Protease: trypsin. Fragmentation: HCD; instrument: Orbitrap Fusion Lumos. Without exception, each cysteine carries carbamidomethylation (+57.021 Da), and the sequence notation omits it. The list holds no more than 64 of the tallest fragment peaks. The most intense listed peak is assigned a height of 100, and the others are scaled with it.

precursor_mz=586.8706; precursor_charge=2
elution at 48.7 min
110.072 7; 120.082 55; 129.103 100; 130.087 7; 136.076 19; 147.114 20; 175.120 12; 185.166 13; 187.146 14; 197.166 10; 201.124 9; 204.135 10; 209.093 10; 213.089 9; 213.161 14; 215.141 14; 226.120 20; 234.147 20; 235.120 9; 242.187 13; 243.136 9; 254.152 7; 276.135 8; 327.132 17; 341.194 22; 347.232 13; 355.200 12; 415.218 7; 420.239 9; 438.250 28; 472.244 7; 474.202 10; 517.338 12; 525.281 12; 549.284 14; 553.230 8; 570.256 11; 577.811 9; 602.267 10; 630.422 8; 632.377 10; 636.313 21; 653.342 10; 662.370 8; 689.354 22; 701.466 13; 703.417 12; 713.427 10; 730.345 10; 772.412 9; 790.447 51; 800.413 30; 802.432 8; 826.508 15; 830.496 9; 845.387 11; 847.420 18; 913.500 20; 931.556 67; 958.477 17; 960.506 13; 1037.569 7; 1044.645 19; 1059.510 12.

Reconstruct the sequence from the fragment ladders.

Converting the precursor at m/z 586.8706 (2+) to neutral mass gives 1171.727 Da.

Reading the y ions from the C-terminus, with water plus a proton (19.018) as the start:
y1 147.114: +128.096 = K
y2 234.147: +87.033 = S
y3 347.232: +113.085 = L/I
y5 517.338: +170.106 = possibly A + V, or G + L/I
y6 630.422: +113.084 = L/I
y7 701.466: +71.044 = A
y8 830.496: +129.030 = E
y9 931.556: +101.060 = T
y10 1044.645: +113.089 = L/I
Beyond the last y ion, up to the whole peptide (MH+): 128.09 = K

The b ladder begins at 1.007 (a proton) and is read from the N-terminus:
b2 242.187: +241.180 = possibly K + L/I
b 713.427: +471.240 = a gap of unknown composition
b 826.508: +113.081 = L/I
MH+ minus water minus the last b ion: 328.22 = a gap of unknown composition

b 713.427 plus y 517.338 differs from the neutral mass plus two protons by 57.02 = G

The peptide assignment is KITEAIGIISK, for which the calculated mass is 1171.718 Da. The steps do not tell L from I, so the letters chosen there are not shown by the ladders.

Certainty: near certain
Annotated peaks: y_1 +K 147.114, y_2 +S 234.147, y_3 +I 347.232, y_5 +GI 517.338, y_6 +I 630.422, y_7 +A 701.466, y_8 +E 830.496, y_9 +T 931.556, y_10 +I 1044.645, b_2 +KI 242.187, b_7 713.427, b_8 +I 826.508, y_1-H2O 129.103, y_1-NH3 130.087
Probably mixed in: DKPDNFQLFQSPHGK, 3+, precursor 586.63. Ions: y_2 204.135, y_3 341.194, y_4 438.250, y_5 525.281, b_5 570.256, y_6 653.342, y_7 800.413, b_7 845.387, y_8 913.500, b_8 958.477